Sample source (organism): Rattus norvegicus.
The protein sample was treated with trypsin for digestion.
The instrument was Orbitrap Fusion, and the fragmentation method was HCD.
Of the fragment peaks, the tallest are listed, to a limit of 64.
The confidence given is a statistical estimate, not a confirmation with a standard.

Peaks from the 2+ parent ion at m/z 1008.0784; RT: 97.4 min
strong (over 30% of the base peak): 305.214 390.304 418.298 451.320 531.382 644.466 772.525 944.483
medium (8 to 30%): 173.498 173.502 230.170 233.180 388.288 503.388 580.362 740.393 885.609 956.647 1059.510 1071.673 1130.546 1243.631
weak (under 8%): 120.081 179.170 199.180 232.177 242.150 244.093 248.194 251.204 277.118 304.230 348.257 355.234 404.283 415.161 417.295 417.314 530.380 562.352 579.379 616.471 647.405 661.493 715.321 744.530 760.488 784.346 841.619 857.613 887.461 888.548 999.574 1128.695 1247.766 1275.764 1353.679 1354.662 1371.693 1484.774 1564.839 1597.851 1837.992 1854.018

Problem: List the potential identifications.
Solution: (+304.21)-LLIQLADGFC(+57.02)EK(+304.21) (near certain)

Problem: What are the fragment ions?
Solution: b1+ 418.298 | b2+ 531.382 | b3+ 644.466 | b4+ 772.525 | cleaved tag 305.214 | y1+ 451.320 | y5+ 944.483 | a1+ 390.304 | y3+ 740.393 | y7+ 1130.546 | b5+ 885.609 | y2+ 580.362 | b7+ 1071.673 | y6+ 1059.510 | y8+ 1243.631 | a2+ 503.388 | b6+ 956.647 | Imm-F 120.081 | y4+ 887.461 | a3+ 616.471 | int LIQ 355.234 | a4+ 744.530 | int IQ 242.150 | y10+ 1484.774 | y2-H2O+ 562.352 | b8+ 1128.695 | y9+ 1371.693 | a9+ 1247.766 | a5+ 857.613 | b9+ 1275.764 | y9-NH3+ 1354.662 | y9-H2O+ 1353.679 | y11+ 1597.851 | int ADG 244.093 | b11+ 1564.839